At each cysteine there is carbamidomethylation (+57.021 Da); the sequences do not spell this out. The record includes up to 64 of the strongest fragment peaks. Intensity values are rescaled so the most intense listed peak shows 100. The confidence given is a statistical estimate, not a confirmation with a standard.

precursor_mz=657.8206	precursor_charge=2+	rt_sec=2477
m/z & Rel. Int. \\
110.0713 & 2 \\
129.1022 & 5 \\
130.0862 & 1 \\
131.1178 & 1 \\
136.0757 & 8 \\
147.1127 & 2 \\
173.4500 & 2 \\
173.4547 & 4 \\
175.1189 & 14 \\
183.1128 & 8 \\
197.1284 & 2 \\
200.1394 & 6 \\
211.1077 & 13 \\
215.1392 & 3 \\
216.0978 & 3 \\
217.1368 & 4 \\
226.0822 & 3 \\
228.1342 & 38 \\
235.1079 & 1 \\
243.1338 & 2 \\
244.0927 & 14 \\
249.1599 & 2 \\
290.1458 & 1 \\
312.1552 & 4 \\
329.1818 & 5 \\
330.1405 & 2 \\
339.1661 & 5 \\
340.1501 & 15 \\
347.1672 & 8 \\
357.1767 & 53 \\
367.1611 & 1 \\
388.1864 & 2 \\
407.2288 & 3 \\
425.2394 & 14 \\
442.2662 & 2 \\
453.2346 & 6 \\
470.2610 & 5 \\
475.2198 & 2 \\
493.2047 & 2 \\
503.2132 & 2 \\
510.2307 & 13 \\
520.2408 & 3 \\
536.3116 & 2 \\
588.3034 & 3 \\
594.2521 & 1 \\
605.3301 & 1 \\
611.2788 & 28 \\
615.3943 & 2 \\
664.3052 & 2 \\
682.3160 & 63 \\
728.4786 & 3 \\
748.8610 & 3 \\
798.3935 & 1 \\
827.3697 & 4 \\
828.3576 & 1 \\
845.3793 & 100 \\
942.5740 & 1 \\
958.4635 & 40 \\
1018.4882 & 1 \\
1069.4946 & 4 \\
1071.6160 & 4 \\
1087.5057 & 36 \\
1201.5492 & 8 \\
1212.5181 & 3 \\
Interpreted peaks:
y1+	175.12
y2+	290.15
y3+	347.17
y4+	510.23
y5+	611.28
y6+	682.32
y7+	845.38
y8+	958.46
y9+	1087.51
y10+	1201.55
b2+	228.13
b3+	357.18
b4+	470.26
y3-NH3+	330.14
y4-NH3+	493.20
y5-NH3+	594.25
y6-H2O+	664.31
y7-H2O+	827.37
y7-NH3+	828.36
y9-H2O+	1069.49
b2-NH3+	211.11
b3-H2O+	339.17
b3-NH3+	340.15
b4-NH3+	453.23
a2+	200.14
a3+	329.18
a4+	442.27
int(EL-CO)	215.14
int(NE-CO)	216.10
int(NE-H2O)	226.08
int(YA)	235.11
int(EL)	243.13
int(NE)	244.09
int(NELY)	520.24
imm(Y)	136.08
Candidates, best first:
* LNELYATYGDR - almost certain
Molecular formula: C58H87N15O20 | Cleavages seen: 10 of 10 | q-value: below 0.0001 | Protein: Chemotaxis protein CheV (cheV, A0AA86E1B3) | Taxon: Sulfurospirillum multivorans | Neutral mass: 1313.627 Da | Residues whose order the peaks leave open: none
Probable co-eluting peptide: MIEDVLIAQKR (2+), giving y5+ 615.39, y6+ 728.48, y8+ 942.57, y9+ 1071.62

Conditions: The study's record names Sulfurospirillum multivorans and Sulfurospirillum cavolei NBRC 109482. The proteins underwent trypsin digestion. Mass spectrometer: Orbitrap Fusion. Fragmentation method: HCD.